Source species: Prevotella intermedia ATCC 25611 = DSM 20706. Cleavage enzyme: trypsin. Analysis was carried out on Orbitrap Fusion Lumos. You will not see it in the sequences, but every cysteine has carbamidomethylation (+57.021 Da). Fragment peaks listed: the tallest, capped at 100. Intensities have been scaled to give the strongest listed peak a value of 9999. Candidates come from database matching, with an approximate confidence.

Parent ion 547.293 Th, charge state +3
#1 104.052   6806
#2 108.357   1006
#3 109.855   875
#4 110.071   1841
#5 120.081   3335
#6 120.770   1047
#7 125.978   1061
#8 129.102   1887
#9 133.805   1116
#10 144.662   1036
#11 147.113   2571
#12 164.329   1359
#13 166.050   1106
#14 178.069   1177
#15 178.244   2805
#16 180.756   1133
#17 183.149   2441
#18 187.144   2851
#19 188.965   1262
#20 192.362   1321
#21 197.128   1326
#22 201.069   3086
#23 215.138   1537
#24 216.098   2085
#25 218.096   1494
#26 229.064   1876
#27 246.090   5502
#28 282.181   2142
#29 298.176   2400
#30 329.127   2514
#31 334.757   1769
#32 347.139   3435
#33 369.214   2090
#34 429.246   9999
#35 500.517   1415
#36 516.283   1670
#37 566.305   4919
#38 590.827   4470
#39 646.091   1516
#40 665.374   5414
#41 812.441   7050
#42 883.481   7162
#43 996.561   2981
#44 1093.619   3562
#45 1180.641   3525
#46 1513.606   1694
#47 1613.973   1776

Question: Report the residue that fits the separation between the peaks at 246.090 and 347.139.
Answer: The interval measures 101.049 and matches threonine (T), residue mass 101.048.

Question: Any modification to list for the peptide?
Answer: Nope.

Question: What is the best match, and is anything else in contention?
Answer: MNTISPLAFVHPNAK
Certainty: firm, 99%

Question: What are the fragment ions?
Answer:
- 429.246: y(4)
- 883.481: y(8)
- 812.441: y(7)
- 104.052: imm(M)
- 246.090: b(2)
- 665.374: y(6)
- 566.305: y(5)
- 590.827: y(11)(2+)
- 1093.619: y(10)
- 1180.641: y(11)
- 347.139: b(3)
- 120.081: imm(F)
- 996.561: y(9)
- 187.144: int. TI-28
- 147.113: y(1)
- 329.127: b(3)-18
- 298.176: int. ISP
- 282.181: int. PLA
- 369.214: int. SPLA
- 216.098: int. NT
- 129.102: y(1)-18
- 229.064: b(2)-17
- 110.071: imm(H)
- 215.138: int. TI
- 218.096: a(2)
- 197.128: int. TI-18

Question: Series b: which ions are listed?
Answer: b2 and b3.

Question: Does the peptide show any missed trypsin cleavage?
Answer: No site was missed.

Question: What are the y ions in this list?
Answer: y1, y4, y5, y6, y7, y8, y9, y10 and y11.

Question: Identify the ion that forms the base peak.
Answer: The signal at m/z 429.246 is annotated y(4): the last 4 residues (PNAK), charge 1+.